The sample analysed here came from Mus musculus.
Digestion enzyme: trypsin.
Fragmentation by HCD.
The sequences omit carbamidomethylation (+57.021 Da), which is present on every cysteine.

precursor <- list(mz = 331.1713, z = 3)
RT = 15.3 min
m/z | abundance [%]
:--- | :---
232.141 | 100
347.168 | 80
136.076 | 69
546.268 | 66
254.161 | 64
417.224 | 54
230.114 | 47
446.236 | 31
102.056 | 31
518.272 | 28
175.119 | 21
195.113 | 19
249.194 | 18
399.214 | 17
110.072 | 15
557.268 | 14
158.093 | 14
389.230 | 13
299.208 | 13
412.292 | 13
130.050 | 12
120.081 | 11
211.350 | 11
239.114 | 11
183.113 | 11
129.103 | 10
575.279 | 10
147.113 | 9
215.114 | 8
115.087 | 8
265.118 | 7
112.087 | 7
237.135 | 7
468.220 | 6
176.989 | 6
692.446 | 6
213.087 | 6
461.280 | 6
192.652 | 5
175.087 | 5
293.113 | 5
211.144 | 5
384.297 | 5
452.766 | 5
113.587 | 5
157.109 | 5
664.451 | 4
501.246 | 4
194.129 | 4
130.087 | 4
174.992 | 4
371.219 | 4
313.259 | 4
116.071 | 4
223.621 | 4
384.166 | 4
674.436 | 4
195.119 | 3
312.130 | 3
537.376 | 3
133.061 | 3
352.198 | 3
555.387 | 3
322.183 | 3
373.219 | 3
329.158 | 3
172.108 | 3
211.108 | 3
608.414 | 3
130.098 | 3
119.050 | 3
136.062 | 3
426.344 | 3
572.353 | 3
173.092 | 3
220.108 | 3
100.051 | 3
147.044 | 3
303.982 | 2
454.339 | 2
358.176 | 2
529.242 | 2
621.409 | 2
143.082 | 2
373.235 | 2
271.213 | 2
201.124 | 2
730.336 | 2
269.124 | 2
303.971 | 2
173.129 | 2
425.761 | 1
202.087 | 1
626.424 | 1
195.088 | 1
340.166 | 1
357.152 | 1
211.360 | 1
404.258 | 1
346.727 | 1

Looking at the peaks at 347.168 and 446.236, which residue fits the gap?
For a gap of 99.068, the match is valine (V), with residue mass 99.068.

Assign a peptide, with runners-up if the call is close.
* RPYEVDGR, 0.99

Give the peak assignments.
102.056 → immonium E
112.087 → immonium R-NH3
136.076 → immonium Y
157.109 → y1-H2O
158.093 → y1-NH3
175.119 → y1
215.114 → y2-NH3
223.621 → y4^2
232.141 → y2
237.135 → b2-NH3
254.161 → b2
265.118 → internal YE-CO
293.113 → internal YE
329.158 → y3-H2O
347.168 → y3
389.230 → a3
399.214 → b3-H2O
417.224 → b3
446.236 → y4
518.272 → a4
529.242 → b4-NH3
546.268 → b4
557.268 → y5-H2O
575.279 → y5

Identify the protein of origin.
Scaffold attachment factor B1 (Safb, D3YXK2), residues 733 to 740.

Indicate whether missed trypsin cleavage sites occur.
No.

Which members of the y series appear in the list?
y1, y2, y3, y4 and y5.